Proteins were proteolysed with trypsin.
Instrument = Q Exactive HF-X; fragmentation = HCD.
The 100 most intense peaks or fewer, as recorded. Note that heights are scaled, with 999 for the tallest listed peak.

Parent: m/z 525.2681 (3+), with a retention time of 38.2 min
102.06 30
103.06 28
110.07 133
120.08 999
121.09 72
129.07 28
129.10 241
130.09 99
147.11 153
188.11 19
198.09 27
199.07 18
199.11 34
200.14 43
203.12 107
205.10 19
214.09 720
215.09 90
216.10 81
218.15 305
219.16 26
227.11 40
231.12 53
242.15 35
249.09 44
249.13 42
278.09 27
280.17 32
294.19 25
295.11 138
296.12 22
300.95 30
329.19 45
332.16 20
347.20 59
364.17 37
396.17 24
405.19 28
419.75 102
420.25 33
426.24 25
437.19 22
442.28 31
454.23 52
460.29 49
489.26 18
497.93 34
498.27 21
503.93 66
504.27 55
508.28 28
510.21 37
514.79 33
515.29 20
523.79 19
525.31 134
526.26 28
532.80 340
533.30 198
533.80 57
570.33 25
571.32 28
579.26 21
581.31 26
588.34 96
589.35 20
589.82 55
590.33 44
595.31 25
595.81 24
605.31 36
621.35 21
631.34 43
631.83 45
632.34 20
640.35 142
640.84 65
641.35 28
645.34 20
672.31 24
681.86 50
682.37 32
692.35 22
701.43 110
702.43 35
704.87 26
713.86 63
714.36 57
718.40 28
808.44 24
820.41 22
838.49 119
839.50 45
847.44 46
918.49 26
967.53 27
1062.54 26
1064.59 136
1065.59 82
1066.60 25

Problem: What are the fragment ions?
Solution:
mz,ion
147.11,y1 +K
218.15,y2 +A
347.20,y3 +E
460.29,y4 +I
588.34,y5 +Q
701.43,y6 +I
838.49,y7 +H
419.75,y7^2
967.53,y8 +E
1064.59,y9 +P
532.80,y9^2
589.82,y10^2 +N
640.35,y11^2 +T
713.86,y12^2 +M[Oxidation]
295.11,b2 +FM[Oxidation]
510.21,b4 +TN
437.19,b7^2 +PEH
129.10,y1-H2O
130.09,y1-NH3
200.14,y2-H2O
329.19,y3-H2O
570.33,y5-H2O
571.32,y5-NH3
581.31,y10-NH3^2
631.34,y11-H2O^2
631.83,y11-NH3^2
681.86,y12-CH4SO^2
231.12,b2-CH4SO
332.16,b3-CH4SO
672.31,b6-CH4SO
503.93,p-CH4SO^3
188.11,TN-CO internal
198.09,TN-H2O internal
199.11,PE-CO internal
216.10,TN internal
227.11,PE internal
242.15,IQ internal
249.09,M[Oxidation]T internal
364.17,PEH internal
605.31,PEHIQ internal
718.40,PEHIQI internal
102.06,immonium E
110.07,immonium H
120.08,immonium F
121.09,immonium F isotope
219.16,y2 isotope
296.12,b2 isotope
420.25,y7^2 isotope
504.27,p-CH4SO^3 isotope
533.30,y9^2 isotope
533.80,y9^2 2nd isotope
589.35,y5 isotope
590.33,y10^2 isotope
632.34,y11-NH3^2 isotope
640.84,y11^2 isotope
641.35,y11^2 2nd isotope
682.37,y12-CH4SO^2 isotope
702.43,y6 isotope
714.36,y12^2 isotope
1065.59,y9 isotope
1066.60,y9 2nd isotope

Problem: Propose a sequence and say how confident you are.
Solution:
  FM[Oxidation]TNPEHIQIEAK (confidence 0.99)

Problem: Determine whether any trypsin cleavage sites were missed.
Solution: None.

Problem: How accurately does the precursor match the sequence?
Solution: Referenced to the computed m/z of 525.2608, the error is +13.9 ppm.

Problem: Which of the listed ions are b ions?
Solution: b2, b4 and b7.

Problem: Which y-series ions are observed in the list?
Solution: y1, y2, y3, y4, y5, y6, y7, y8, y9, y10, y11 and y12.